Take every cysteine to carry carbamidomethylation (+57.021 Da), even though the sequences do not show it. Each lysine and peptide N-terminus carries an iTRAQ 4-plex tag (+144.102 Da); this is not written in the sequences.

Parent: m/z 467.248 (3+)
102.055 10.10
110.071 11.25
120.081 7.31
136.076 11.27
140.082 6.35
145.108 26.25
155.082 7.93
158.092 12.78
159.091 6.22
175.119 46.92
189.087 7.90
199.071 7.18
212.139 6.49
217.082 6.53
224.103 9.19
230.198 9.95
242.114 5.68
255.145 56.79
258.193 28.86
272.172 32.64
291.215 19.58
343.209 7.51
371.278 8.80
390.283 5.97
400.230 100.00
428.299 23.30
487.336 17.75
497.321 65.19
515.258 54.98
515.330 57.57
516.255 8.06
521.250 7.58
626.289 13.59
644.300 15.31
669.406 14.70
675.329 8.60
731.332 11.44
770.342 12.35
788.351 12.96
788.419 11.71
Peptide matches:
1) LLGSPGSEDGAPR (confidence 0.99)
PTMs: only the fixed ones | Calculated monoisotopic mass: 1398.7225 Da | Bonds covered: 12 of 12 | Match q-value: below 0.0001 | Protein match: (3R)-3-hydroxyacyl-CoA dehydrogenase (Hsd17b8, P50171) | Protein positions: 52-64
Peak identities:
102.055 10.10 (immonium E)
110.071 11.25 (?)
120.081 7.31 (?)
136.076 11.27 (?)
140.082 6.35 (?)
145.108 26.25 (whole tag)
155.082 7.93 (internal PG)
158.092 12.78 (y_1-17)
159.091 6.22 (?)
175.119 46.92 (y_1)
189.087 7.90 (internal SE-28)
199.071 7.18 (internal SE-18)
212.139 6.49 (?)
217.082 6.53 (internal SE)
224.103 9.19 (internal GSP-18)
230.198 9.95 (a_1)
242.114 5.68 (internal GSP)
255.145 56.79 (y_2-17)
258.193 28.86 (b_1)
272.172 32.64 (y_2)
291.215 19.58 (?)
343.209 7.51 (y_3)
371.278 8.80 (b_2)
390.283 5.97 (?)
400.230 100.00 (y_4)
428.299 23.30 (b_3)
487.336 17.75 (a_4)
497.321 65.19 (b_4-18)
515.258 54.98 (y_5)
515.330 57.57 (b_4)
516.255 8.06 (?)
521.250 7.58 (?)
626.289 13.59 (y_6-18)
644.300 15.31 (y_6)
669.406 14.70 (b_6)
675.329 8.60 (?)
731.332 11.44 (y_7)
770.342 12.35 (y_8-18)
788.351 12.96 (y_8)
788.419 11.71 (?)

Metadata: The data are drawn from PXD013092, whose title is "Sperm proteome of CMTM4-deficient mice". The sample material stems from Mus musculus. Sample details: material: sperm; itraq mix: Cmtm4 knockout and wild type. Protease for the digest: trypsin. Instrument of acquisition: Q Exactive.